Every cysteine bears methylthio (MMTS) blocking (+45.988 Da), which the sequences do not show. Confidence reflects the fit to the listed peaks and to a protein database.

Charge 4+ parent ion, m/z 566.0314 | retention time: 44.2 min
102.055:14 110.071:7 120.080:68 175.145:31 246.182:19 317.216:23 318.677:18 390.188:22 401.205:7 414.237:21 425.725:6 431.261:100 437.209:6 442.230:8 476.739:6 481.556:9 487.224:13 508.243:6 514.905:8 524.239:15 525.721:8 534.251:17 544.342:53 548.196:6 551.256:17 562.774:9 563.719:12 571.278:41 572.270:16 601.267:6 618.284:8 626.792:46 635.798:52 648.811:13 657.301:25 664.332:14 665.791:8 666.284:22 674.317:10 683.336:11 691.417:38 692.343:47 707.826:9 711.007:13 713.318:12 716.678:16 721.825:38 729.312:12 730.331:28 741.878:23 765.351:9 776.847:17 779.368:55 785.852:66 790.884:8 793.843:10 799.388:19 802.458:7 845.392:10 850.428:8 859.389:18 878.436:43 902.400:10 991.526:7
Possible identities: no reliable match
Observed mass: 2260.096 Da

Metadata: The sample material stems from Homo sapiens. The study tests whether human amniotic fluid glycoproteins bind the macrophage galactose-type C-type lectin (MGL, CLEC10A), a possible immunoregulatory route during pregnancy. Amniotic fluid proteins were isolated by MGL pull-down and by the GalNAc-binding lectins WFL and VVL, and identified by LC-MS/MS. MGL-isolated proteins were also separated by gel into fractions. Recorded for this sample: material: amniotic fluid. Proteins were digested with trypsin. The data come from Orbitrap Exploris 480.